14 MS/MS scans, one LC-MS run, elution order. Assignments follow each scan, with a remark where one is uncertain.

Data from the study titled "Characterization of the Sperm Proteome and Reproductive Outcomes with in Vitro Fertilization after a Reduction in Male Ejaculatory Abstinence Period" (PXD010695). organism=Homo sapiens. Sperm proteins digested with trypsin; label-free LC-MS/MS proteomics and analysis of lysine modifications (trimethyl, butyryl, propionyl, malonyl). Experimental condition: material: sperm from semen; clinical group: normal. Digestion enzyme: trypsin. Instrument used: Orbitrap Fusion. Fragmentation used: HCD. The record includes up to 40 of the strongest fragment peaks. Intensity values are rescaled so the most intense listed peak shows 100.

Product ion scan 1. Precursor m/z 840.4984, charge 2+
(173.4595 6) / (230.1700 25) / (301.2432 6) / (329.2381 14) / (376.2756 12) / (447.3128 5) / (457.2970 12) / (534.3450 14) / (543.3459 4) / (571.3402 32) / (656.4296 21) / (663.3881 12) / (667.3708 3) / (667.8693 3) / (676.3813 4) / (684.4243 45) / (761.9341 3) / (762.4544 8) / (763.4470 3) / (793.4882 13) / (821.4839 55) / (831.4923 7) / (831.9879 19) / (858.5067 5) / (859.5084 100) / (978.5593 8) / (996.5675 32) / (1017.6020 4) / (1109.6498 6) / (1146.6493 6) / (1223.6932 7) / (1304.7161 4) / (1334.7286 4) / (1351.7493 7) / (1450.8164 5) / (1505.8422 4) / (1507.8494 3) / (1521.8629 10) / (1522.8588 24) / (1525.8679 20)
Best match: (+229.16)-VQNIHPVESAK(+229.16), 99%
Calculated monoisotopic mass: 1678.9772 Da | Matched intensity: 86% | Backbone bonds with an ion: 10 of 10 | Observed mass: 1678.982 Da
Annotated peaks:
376.2756  y1
447.3128  y2
534.3450  y3
663.3881  y4
762.4544  y5
859.5084  y6
996.5675  y7
1109.6498  y8
1223.6932  y9
1351.7493  y10
676.3813  y10²⁺
329.2381  b1
457.2970  b2
571.3402  b3
684.4243  b4
821.4839  b5
1017.6020  b7
1146.6493  b8
1304.7161  b10
978.5593  y7-H2O
1334.7286  y10-NH3
667.3708  y10-H2O²⁺
667.8693  y10-NH3²⁺
301.2432  a1
543.3459  a3
656.4296  a4
793.4882  a5
831.4923  precursor-H2O²⁺
831.9879  precursor-NH3²⁺
230.1700  intact tag

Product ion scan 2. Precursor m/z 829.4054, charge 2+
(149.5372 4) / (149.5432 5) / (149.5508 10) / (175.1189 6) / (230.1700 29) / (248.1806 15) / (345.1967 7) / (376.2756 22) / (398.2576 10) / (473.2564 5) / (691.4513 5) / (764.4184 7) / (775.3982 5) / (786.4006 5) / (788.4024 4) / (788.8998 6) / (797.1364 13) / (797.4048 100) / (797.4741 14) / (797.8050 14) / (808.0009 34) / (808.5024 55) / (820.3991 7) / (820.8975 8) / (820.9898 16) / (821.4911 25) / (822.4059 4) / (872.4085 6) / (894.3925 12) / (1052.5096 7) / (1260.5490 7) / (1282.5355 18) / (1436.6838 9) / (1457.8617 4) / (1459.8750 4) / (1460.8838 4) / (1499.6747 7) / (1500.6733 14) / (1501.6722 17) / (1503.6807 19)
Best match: (+229.16)-DQFTTTEVNM(+15.99)AR, 90%
Calculated monoisotopic mass: 1656.7980 Da | Matched intensity: 30% | Backbone bonds with an ion: 4 of 11 | Observed mass: 1656.796 Da
Annotated peaks:
175.1189  y1
345.1967  b1
473.2564  b2
1052.5096  b7
797.4048  precursor-CH4SO²⁺
820.3991  precursor-H2O²⁺
820.8975  precursor-NH3²⁺
230.1700  intact tag

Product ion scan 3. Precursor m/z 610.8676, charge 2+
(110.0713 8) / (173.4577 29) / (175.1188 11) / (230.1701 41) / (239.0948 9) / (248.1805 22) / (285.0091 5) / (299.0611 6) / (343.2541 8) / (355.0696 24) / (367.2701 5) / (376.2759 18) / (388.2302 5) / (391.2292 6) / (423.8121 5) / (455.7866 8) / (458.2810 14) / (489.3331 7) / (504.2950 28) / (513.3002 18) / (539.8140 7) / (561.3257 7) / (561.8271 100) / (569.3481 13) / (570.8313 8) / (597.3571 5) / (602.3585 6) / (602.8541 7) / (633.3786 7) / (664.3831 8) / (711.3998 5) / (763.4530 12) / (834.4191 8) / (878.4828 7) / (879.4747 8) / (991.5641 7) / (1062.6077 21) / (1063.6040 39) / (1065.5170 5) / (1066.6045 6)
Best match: (+229.16)-LDVSSNK(+229.16), 90%
Calculated monoisotopic mass: 1219.7178 Da | Matched intensity: 20% | Backbone bonds with an ion: 4 of 6 | Observed mass: 1219.721 Da
Annotated peaks:
376.2759  y1
664.3831  y4
763.4530  y5
878.4828  y6
343.2541  b1
458.2810  b2
602.3585  precursor-NH3²⁺
230.1701  intact tag

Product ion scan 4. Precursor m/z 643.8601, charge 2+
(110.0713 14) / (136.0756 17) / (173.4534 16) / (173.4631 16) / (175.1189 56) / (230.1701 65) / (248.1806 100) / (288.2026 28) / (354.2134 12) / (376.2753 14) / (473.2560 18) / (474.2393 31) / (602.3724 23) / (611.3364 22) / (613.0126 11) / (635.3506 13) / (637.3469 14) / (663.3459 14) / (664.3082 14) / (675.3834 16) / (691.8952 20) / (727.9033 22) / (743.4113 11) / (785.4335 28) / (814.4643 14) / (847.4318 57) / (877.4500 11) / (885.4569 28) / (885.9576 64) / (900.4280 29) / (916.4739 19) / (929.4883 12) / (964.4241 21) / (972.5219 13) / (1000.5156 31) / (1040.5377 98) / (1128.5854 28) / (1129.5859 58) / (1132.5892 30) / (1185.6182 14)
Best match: (+229.16)-QDLAAGMPVR, 99%
Calculated monoisotopic mass: 1285.7015 Da | Matched intensity: 21% | Backbone bonds with an ion: 5 of 9 | Observed mass: 1285.706 Da
Annotated peaks:
175.1189  y1
814.4643  y8
929.4883  y9
473.2560  b2
785.4335  b6
916.4739  b7
354.2134  y3-NH3
635.3506  precursor-NH3²⁺
230.1701  intact tag

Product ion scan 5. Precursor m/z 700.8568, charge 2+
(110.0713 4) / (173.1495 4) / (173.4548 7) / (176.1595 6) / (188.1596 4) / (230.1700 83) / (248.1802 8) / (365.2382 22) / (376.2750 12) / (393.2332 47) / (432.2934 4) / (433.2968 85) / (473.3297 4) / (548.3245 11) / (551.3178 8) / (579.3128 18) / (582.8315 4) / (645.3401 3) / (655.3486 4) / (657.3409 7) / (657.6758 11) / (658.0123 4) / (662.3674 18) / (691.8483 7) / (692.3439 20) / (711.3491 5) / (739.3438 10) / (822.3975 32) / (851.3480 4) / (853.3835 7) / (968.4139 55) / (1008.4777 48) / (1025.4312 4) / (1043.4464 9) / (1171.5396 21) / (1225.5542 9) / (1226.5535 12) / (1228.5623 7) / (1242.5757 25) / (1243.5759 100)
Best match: (+229.16)-YWC(+57.02)NDGK(+229.16), 99%
Calculated monoisotopic mass: 1399.6960 Da | Matched intensity: 66% | Backbone bonds with an ion: 6 of 6 | Observed mass: 1399.699 Da
Annotated peaks:
376.2750  y1
433.2968  y2
548.3245  y3
662.3674  y4
822.3975  y5
1008.4777  y6
393.2332  b1
579.3128  b2
739.3438  b3
853.3835  b4
968.4139  b5
1025.4312  b6
645.3401  y4-NH3
365.2382  a1
551.3178  a2
711.3491  a3
691.8483  precursor-H2O²⁺
692.3439  precursor-NH3²⁺
230.1700  intact tag

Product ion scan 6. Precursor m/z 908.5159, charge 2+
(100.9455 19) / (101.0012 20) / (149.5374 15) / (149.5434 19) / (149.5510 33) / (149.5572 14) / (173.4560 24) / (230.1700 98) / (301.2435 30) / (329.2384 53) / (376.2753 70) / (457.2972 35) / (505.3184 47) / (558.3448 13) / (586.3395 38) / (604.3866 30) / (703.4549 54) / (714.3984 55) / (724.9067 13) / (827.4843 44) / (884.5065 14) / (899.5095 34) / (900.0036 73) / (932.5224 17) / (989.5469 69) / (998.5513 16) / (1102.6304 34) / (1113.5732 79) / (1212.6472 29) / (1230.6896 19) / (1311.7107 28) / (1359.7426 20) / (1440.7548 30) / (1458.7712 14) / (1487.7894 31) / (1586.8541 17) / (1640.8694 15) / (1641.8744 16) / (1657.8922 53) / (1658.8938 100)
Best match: (+229.16)-VQEQLGNDVVEK(+229.16), 99%
Calculated monoisotopic mass: 1815.0144 Da | Matched intensity: 74% | Backbone bonds with an ion: 11 of 11 | Observed mass: 1815.017 Da
Annotated peaks:
376.2753  y1
505.3184  y2
604.3866  y3
703.4549  y4
932.5224  y6
989.5469  y7
1102.6304  y8
1230.6896  y9
1359.7426  y10
1487.7894  y11
329.2384  b1
457.2972  b2
586.3395  b3
714.3984  b4
827.4843  b5
884.5065  b6
998.5513  b7
1113.5732  b8
1212.6472  b9
1311.7107  b10
1440.7548  b11
301.2435  a1
558.3448  a3
899.5095  precursor-H2O²⁺
900.0036  precursor-NH3²⁺
230.1700  intact tag

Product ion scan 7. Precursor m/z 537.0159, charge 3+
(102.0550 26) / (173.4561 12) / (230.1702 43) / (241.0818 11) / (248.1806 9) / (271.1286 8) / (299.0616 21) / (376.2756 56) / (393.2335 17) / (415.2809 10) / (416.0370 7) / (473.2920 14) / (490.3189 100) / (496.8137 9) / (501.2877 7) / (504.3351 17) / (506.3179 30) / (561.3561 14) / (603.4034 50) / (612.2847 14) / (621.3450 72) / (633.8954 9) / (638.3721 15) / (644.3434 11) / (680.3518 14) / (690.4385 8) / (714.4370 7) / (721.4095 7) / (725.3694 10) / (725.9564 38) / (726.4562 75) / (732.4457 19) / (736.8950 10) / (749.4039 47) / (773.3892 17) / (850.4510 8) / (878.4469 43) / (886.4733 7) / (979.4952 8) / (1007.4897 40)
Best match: (+229.16)-LEK(+229.16)YLQK(+229.16), 40%; else (+229.16)-IK(+229.16)EYIQK(+229.16), 20%; else (+229.16)-LK(+229.16)EYIQK(+229.16), 20%
Observed mass: 1608.026 Da
Annotated peaks for the leading candidate:
376.2756  y1
504.3351  y2
633.8954  y6²⁺
415.2809  b3²⁺
496.8137  b4²⁺
102.0550  E immonium
230.1702  intact tag
Another precursor seems to contribute: (+229.16)-YIDQEELNK(+229.16), 3+, precursor 537.30. Ions: y2 490.3189, b2 506.3179, y3 603.4034, b3 621.3450, y4 732.4457, b4 749.4039, b5 878.4469, b6 1007.4897

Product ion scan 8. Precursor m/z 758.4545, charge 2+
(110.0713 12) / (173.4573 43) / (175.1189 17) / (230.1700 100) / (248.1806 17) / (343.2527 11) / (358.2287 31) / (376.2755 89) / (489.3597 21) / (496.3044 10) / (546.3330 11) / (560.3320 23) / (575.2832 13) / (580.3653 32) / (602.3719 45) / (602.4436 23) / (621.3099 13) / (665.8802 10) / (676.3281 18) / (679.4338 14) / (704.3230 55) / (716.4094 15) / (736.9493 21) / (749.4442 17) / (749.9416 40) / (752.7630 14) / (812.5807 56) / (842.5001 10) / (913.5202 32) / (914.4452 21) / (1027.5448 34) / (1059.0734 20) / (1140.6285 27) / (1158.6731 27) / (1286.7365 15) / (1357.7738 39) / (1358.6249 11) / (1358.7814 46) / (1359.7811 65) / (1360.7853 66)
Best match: (+229.16)-QGC(+57.02)EPILIK(+229.16), 99%
Calculated monoisotopic mass: 1514.8896 Da | Matched intensity: 47% | Backbone bonds with an ion: 6 of 8 | Observed mass: 1514.894 Da
Annotated peaks:
376.2755  y1
489.3597  y2
602.4436  y3
812.5807  y5
1158.6731  y8
358.2287  b1
575.2832  b3
704.3230  b4
1027.5448  b7
1140.6285  b8
676.3281  a4
749.4442  precursor-H2O²⁺
749.9416  precursor-NH3²⁺
230.1700  intact tag

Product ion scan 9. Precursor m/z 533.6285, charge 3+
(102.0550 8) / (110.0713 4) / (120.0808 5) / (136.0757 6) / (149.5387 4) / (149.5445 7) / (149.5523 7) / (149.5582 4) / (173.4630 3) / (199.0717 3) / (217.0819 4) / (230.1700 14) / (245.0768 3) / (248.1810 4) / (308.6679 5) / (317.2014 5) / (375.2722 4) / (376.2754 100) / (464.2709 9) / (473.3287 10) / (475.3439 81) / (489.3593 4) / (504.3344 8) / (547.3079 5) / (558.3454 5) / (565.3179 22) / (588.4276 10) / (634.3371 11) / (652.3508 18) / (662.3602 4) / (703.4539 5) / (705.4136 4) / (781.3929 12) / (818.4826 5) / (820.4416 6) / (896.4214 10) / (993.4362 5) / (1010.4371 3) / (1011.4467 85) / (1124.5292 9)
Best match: (+229.16)-SFTSEDDLVK(+229.16), 99%
Calculated monoisotopic mass: 1597.8605 Da | Matched intensity: 83% | Backbone bonds with an ion: 9 of 9 | Observed mass: 1597.864 Da
Annotated peaks:
376.2754  y1
475.3439  y2
588.4276  y3
703.4539  y4
818.4826  y5
317.2014  b1
464.2709  b2
565.3179  b3
652.3508  b4
781.3929  b5
896.4214  b6
1011.4467  b7
1124.5292  b8
547.3079  b3-H2O
634.3371  b4-H2O
993.4362  b7-H2O
199.0717  int(SE-H2O)
217.0819  int(SE)
245.0768  int(ED)
102.0550  E immonium
120.0808  F immonium
230.1700  intact tag

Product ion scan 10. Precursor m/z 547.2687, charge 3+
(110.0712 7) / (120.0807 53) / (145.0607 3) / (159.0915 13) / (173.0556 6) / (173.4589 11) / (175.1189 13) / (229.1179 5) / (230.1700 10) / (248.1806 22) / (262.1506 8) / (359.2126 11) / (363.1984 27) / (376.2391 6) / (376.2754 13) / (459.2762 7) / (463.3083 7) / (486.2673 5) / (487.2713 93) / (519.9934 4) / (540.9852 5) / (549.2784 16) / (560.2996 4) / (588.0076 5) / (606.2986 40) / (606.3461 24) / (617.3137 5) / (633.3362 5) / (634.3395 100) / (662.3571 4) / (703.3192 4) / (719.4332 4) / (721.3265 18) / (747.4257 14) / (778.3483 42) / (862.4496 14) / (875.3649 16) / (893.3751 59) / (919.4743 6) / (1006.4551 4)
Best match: (+229.16)-EQFLDGDGWTSR, 99%
Calculated monoisotopic mass: 1638.7841 Da | Matched intensity: 86% | Backbone bonds with an ion: 11 of 11 | Observed mass: 1638.784 Da
Annotated peaks:
175.1189  y1
262.1506  y2
363.1984  y3
549.2784  y4
606.2986  y5
721.3265  y6
778.3483  y7
893.3751  y8
1006.4551  y9
359.2126  b1
487.2713  b2
634.3395  b3
747.4257  b4
862.4496  b5
919.4743  b6
703.3192  y6-H2O
875.3649  y8-H2O
617.3137  b3-NH3
459.2762  a2
606.3461  a3
719.4332  a4
145.0607  int(DG-CO)
173.0556  int(DG)
229.1179  int(LD)
120.0807  F immonium
159.0915  W immonium
230.1700  intact tag

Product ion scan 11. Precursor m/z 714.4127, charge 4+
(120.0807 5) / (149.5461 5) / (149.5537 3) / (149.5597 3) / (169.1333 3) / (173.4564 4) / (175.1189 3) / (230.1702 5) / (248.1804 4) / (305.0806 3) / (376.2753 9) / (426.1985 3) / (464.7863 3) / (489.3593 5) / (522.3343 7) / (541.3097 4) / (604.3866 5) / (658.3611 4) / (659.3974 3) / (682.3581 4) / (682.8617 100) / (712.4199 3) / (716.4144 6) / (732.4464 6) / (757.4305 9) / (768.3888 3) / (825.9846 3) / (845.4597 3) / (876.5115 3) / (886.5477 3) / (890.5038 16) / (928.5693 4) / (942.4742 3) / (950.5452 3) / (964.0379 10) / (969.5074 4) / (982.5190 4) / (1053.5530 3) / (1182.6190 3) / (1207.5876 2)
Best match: (+229.16)-QQSIK(+229.16)PGPELGGEFPVQDLK(+229.16), 90%
Calculated monoisotopic mass: 2853.6209 Da | Matched intensity: 29% | Backbone bonds with an ion: 9 of 19 | Observed mass: 2853.622 Da
Annotated peaks:
376.2753  y1
489.3593  y2
604.3866  y3
732.4464  y4
928.5693  y6
464.7863  y6²⁺
522.3343  b5²⁺
712.4199  b9²⁺
825.9846  b12²⁺
890.5038  b13²⁺
964.0379  b14²⁺
120.0807  F immonium
230.1702  intact tag

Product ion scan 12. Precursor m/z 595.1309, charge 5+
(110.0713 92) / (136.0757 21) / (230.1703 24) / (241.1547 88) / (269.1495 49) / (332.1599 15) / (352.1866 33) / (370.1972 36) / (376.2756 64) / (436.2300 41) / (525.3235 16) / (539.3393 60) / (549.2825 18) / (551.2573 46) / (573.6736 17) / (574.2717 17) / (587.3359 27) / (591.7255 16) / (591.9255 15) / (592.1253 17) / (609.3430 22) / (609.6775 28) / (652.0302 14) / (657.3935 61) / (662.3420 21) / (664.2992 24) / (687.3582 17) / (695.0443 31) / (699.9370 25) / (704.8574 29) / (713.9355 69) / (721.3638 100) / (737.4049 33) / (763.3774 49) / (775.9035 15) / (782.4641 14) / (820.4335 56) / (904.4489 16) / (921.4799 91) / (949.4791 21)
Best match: (+229.16)-LAERPYIIAGLHFDQEVNHYK(+229.16), 90%
Calculated monoisotopic mass: 2970.6122 Da | Matched intensity: 41% | Backbone bonds with an ion: 8 of 20 | Observed mass: 2970.618 Da
Annotated peaks:
376.2756  y1
539.3393  y2
704.8574  y9²⁺
657.3935  b10²⁺
713.9355  b11²⁺
782.4641  b12²⁺
609.3430  b14³⁺
652.0302  b15³⁺
695.0443  b16³⁺
525.3235  b3-H2O
591.7255  precursor-NH3⁵⁺
110.0713  H immonium
136.0757  Y immonium
230.1703  intact tag
591.9255  precursor-NH3⁵⁺ iso1
592.1253  precursor-NH3⁵⁺ iso2
609.6775  b14³⁺ iso1

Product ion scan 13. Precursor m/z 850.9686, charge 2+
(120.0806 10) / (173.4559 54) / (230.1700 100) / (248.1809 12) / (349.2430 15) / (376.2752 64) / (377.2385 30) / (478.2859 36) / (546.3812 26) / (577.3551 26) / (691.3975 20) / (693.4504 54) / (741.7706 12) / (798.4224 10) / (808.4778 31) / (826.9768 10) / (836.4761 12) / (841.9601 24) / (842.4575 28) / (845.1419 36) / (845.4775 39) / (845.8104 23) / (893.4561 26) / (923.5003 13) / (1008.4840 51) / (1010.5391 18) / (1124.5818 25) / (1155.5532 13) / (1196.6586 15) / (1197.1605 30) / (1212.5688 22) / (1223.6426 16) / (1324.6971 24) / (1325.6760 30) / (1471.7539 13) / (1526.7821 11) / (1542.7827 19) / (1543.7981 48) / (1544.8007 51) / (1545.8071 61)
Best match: (+229.16)-FTVNSDDFGIK(+229.16), 99%
Calculated monoisotopic mass: 1699.9187 Da | Matched intensity: 58% | Backbone bonds with an ion: 10 of 10 | Observed mass: 1699.923 Da
Annotated peaks:
376.2752  y1
546.3812  y3
693.4504  y4
808.4778  y5
923.5003  y6
1010.5391  y7
1124.5818  y8
1223.6426  y9
1324.6971  y10
377.2385  b1
478.2859  b2
577.3551  b3
691.3975  b4
893.4561  b6
1008.4840  b7
1155.5532  b8
1212.5688  b9
349.2430  a1
841.9601  precursor-H2O²⁺
842.4575  precursor-NH3²⁺
120.0806  F immonium
230.1700  intact tag

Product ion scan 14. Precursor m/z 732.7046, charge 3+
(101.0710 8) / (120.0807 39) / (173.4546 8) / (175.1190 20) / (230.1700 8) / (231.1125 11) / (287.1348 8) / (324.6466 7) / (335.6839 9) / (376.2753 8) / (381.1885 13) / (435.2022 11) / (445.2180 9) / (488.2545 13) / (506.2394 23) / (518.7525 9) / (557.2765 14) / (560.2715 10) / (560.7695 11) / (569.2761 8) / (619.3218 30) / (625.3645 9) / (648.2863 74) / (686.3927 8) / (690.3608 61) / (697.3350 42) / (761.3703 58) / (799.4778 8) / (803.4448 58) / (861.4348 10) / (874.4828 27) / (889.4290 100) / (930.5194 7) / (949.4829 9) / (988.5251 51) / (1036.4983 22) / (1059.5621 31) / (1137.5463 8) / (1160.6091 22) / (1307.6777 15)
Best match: (+229.16)-EEC(+57.02)LQFTANALALAMER, 99%
Calculated monoisotopic mass: 2195.0918 Da | Matched intensity: 78% | Backbone bonds with an ion: 14 of 16 | Observed mass: 2195.092 Da
Annotated peaks:
175.1190  y1
435.2022  y3
506.2394  y4
619.3218  y5
690.3608  y6
803.4448  y7
874.4828  y8
988.5251  y9
1059.5621  y10
1160.6091  y11
1307.6777  y12
488.2545  b2
648.2863  b3
761.3703  b4
889.4290  b5
1036.4983  b6
1137.5463  b7
287.1348  y2-NH3
861.4348  a5
101.0710  Q immonium
120.0807  F immonium
230.1700  intact tag